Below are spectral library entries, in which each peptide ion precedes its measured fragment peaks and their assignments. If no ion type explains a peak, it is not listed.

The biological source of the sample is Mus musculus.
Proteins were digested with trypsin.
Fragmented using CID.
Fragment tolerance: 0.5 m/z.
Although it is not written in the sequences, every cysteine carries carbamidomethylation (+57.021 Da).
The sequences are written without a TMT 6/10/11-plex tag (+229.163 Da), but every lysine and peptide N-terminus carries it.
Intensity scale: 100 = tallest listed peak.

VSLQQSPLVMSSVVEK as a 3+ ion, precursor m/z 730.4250
mass = 376.18, h = 23, annotation = y1
mass = 377.12, h = 3, annotation = y1 13C
mass = 487.20, h = 3, annotation = y2-H2O
mass = 505.18, h = 27, annotation = y2
mass = 506.06, h = 5, annotation = y2 13C
mass = 529.36, h = 3, annotation = b3
mass = 591.20, h = 20, annotation = b9++
mass = 604.16, h = 46, annotation = y3
mass = 605.26, h = 5, annotation = y3 13C
mass = 656.81, h = 23, annotation = b10++
mass = 700.23, h = 15, annotation = b11++
mass = 703.40, h = 15, annotation = y4
mass = 704.27, h = 4, annotation = y4 13C
mass = 784.42, h = 100, annotation = b13-H2O++
mass = 793.40, h = 20, annotation = b13++
mass = 842.92, h = 66, annotation = b14++
mass = 877.44, h = 3, annotation = y6
mass = 907.42, h = 32, annotation = b15++
mass = 1181.48, h = 4, annotation = b9
Probability: 0.99

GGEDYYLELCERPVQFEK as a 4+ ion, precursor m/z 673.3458
mass = 376.21, h = 21, annotation = y1
mass = 566.80, h = 20, annotation = y7++
mass = 578.85, h = 45, annotation = b8++
mass = 631.39, h = 22, annotation = y8++
mass = 635.22, h = 61, annotation = b9++
mass = 711.65, h = 100, annotation = y9++
mass = 715.50, h = 10, annotation = b10++
mass = 767.92, h = 25, annotation = y10++
mass = 780.09, h = 7, annotation = b11++
mass = 858.06, h = 54, annotation = b12++
mass = 914.30, h = 11, annotation = b6
mass = 915.18, h = 5, annotation = b6 13C
mass = 955.93, h = 14, annotation = b14++
mass = 1020.20, h = 19, annotation = b15++
Probability: 0.99

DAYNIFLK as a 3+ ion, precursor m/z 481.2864
mass = 318.78, h = 47, annotation = y3++
mass = 347.09, h = 3, annotation = b4++
mass = 375.16, h = 6, annotation = y4++
mass = 376.22, h = 67, annotation = y1
mass = 377.08, h = 10, annotation = y1 13C
mass = 403.79, h = 97, annotation = b5++
mass = 475.40, h = 8, annotation = prec-H2O+++
mass = 489.26, h = 61, annotation = y2
mass = 490.28, h = 10, annotation = y2 13C
mass = 533.82, h = 100, annotation = b7++
mass = 636.23, h = 38, annotation = y3
mass = 637.21, h = 9, annotation = y3 13C
mass = 693.14, h = 25, annotation = b4
mass = 694.24, h = 4, annotation = b4 13C
mass = 806.19, h = 58, annotation = b5
mass = 807.20, h = 18, annotation = b5 13C
mass = 953.25, h = 5, annotation = b6
mass = 954.22, h = 2, annotation = b6 13C
Probability: 0.98

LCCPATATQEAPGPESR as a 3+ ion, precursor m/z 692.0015
mass = 262.09, h = 2, annotation = y2
mass = 488.12, h = 2, annotation = y4
mass = 536.39, h = 3, annotation = y10++
mass = 543.74, h = 11, annotation = b8-H2O++
mass = 545.07, h = 4, annotation = y5
mass = 552.95, h = 17, annotation = b8++
mass = 616.98, h = 9, annotation = b9++
mass = 642.18, h = 81, annotation = y6
mass = 643.30, h = 34, annotation = y6 13C
mass = 663.18, h = 4, annotation = b3
mass = 672.40, h = 11, annotation = b10-H2O++
mass = 680.98, h = 40, annotation = b10++
mass = 686.08, h = 23, annotation = prec-H2O+++
mass = 708.01, h = 18, annotation = b11-H2O++
mass = 713.12, h = 21, annotation = y7
mass = 714.10, h = 9, annotation = y7 13C
mass = 717.03, h = 100, annotation = b11++
mass = 831.11, h = 5, annotation = b5
mass = 842.15, h = 9, annotation = y8 or b14++
mass = 932.13, h = 5, annotation = b6
mass = 933.11, h = 3, annotation = b6 13C
mass = 970.15, h = 3, annotation = y9
mass = 971.21, h = 2, annotation = y9 13C
mass = 1003.28, h = 9, annotation = b7
mass = 1004.30, h = 4, annotation = b7 13C
mass = 1104.27, h = 5, annotation = b8
Probability: 0.99

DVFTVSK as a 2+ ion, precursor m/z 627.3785
mass = 345.19, h = 72, annotation = b1
mass = 376.19, h = 34, annotation = y1
mass = 416.16, h = 22, annotation = a2
mass = 444.14, h = 53, annotation = b2
mass = 463.26, h = 85, annotation = y2
mass = 562.23, h = 55, annotation = y3
mass = 591.08, h = 52, annotation = b3
mass = 618.36, h = 100, annotation = prec-H2O++
mass = 663.28, h = 73, annotation = y4
mass = 692.17, h = 29, annotation = b4
mass = 791.20, h = 32, annotation = b5
mass = 810.36, h = 94, annotation = y5
mass = 909.41, h = 48, annotation = y6
Probability: 0.99